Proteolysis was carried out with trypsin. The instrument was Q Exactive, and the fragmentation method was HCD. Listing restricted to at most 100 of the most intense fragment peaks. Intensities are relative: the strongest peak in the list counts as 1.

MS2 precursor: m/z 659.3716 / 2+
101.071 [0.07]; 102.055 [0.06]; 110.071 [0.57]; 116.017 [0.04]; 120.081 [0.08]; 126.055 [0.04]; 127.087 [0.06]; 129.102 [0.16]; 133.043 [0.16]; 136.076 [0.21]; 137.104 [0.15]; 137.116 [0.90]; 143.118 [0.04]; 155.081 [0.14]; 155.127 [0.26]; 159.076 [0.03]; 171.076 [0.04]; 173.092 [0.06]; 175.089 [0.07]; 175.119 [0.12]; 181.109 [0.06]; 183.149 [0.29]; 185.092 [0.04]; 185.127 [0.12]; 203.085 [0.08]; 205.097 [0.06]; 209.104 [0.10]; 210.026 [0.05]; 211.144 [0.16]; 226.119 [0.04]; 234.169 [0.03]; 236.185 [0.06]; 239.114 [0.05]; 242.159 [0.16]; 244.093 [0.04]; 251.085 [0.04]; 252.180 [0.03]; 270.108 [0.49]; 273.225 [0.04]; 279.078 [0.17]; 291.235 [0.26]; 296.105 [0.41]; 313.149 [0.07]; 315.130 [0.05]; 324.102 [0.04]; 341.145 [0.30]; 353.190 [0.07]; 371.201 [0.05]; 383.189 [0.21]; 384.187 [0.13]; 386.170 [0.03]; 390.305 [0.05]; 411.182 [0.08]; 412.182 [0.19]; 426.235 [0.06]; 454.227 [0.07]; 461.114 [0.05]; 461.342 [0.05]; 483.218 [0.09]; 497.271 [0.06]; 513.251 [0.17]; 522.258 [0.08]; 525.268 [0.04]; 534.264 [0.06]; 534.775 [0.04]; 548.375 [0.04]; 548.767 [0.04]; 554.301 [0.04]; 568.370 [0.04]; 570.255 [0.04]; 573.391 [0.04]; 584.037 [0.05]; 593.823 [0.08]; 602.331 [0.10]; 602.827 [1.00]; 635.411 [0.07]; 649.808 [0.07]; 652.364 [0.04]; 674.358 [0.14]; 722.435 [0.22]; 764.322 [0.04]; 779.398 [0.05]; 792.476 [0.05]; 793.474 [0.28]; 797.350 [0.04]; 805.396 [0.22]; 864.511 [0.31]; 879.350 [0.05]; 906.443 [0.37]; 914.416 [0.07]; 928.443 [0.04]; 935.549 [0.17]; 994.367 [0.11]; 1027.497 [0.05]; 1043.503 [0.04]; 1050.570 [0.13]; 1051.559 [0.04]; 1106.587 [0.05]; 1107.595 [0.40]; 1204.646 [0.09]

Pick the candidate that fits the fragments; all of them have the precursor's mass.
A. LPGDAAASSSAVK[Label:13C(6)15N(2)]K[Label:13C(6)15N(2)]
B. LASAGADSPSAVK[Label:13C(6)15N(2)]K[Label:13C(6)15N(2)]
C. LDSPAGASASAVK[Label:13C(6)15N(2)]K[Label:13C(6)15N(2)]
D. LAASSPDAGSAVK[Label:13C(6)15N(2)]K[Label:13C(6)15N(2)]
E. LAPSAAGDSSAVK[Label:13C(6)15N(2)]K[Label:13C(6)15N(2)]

Option A. Matched b and y ions stand at 21 for A, 10 for B, 9 for C, 10 for D and 11 for E.

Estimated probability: 0.99
Assignments: 137.116 = y1-18, 155.127 = y1, 183.149 = a2, 211.144 = b2, 244.093 = int GDA, 270.108 = int PGD, 273.225 = y2-18, 291.235 = y2, 315.130 = int GDAA, 341.145 = int PGDA, 383.189 = b4, 390.305 = y3, 412.182 = int PGDAA, 426.235 = a5, 454.227 = b5, 461.342 = y4, 483.218 = int PGDAAA, 497.271 = a6, 525.268 = b6, 548.375 = y5, 554.301 = y12(2+), 593.823 = y13-18(2+), 602.827 = y13(2+), 635.411 = y6, 722.435 = y7, 793.474 = y8, 864.511 = y9, 928.443 = b11, 935.549 = y10, 1027.497 = b12, 1050.570 = y11, 1107.595 = y12, 1204.646 = y13